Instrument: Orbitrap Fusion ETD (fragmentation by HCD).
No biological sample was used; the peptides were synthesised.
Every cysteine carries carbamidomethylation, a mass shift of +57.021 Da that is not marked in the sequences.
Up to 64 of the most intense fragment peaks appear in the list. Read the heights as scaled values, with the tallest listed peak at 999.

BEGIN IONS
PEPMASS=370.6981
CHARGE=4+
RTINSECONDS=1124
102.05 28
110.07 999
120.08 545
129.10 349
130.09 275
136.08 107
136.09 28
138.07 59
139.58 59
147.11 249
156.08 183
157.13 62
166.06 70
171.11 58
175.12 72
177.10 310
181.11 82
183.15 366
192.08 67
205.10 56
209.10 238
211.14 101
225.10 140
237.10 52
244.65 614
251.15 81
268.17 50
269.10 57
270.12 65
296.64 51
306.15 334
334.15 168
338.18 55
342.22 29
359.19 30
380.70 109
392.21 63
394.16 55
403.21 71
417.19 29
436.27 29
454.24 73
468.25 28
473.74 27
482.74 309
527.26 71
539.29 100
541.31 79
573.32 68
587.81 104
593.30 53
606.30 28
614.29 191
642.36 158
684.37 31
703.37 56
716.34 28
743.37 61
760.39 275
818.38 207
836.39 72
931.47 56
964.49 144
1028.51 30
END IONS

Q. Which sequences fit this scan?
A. PAHPLGFGSRTPDK 0.99

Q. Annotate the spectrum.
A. 110.07: imm H | 120.08: imm F | 129.10: y1-H2O | 130.09: y1-NH3 | 147.11: y1 | 171.11: internal LG | 177.10: internal GF-CO | 181.11: internal AH-CO | 183.15: internal PL-CO | 205.10: internal GF | 209.10: internal AH | 211.14: internal PL | 268.17: internal PLG | 306.15: b3 | 359.19: y3 | 380.70: y7++ | 392.21: y11+++ | 403.21: b4 | 454.24: y8++ | 473.74: y9-H2O++ | 482.74: y9++ | 539.29: y10++ | 573.32: b6 | 587.81: y11++ | 703.37: y6 | 743.37: y7-NH3 | 760.39: y7 | 964.49: y9

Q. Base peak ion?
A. The signal at m/z 110.07 corresponds to imm H, namely the immonium ion of histidine.

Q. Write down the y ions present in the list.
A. y1, y3, y6, y7, y8, y9, y10 and y11.